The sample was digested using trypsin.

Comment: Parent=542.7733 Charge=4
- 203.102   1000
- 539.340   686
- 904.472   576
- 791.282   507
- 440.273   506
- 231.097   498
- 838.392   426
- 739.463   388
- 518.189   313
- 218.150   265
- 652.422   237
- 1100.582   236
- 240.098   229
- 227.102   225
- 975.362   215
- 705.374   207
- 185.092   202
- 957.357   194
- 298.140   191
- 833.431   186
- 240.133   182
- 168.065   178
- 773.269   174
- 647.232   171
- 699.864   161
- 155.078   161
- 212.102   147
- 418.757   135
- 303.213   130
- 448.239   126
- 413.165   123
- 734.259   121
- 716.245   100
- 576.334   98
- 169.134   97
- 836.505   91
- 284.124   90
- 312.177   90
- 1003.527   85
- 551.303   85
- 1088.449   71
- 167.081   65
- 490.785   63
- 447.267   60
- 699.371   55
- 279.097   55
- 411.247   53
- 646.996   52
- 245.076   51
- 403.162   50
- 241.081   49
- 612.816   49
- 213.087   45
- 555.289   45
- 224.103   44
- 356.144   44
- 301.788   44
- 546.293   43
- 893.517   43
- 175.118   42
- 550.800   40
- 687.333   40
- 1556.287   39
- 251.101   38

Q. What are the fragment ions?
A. 218.150 -> y2 +AK, 448.239 -> y4 +TE, 576.334 -> y5 +K, 705.374 -> y6 +E, 833.431 -> y7 +Q, 904.472 -> y8 +A, 1003.527 -> y9 +V, 1100.582 -> y10 +P, 550.800 -> y10^2+, 699.371 -> y13^2+ +PEA, 231.097 -> b2 +TE, 213.087 -> b2-H2O, 203.102 -> a2, 284.124 -> int. EGP, 298.140 -> int. PEA, 356.144 -> int. PEE, 413.165 -> int. EGPE

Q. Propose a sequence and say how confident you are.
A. TEGPEEKPEAPVAQEKTEAK
Estimated confidence: secure

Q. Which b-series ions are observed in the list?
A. b2.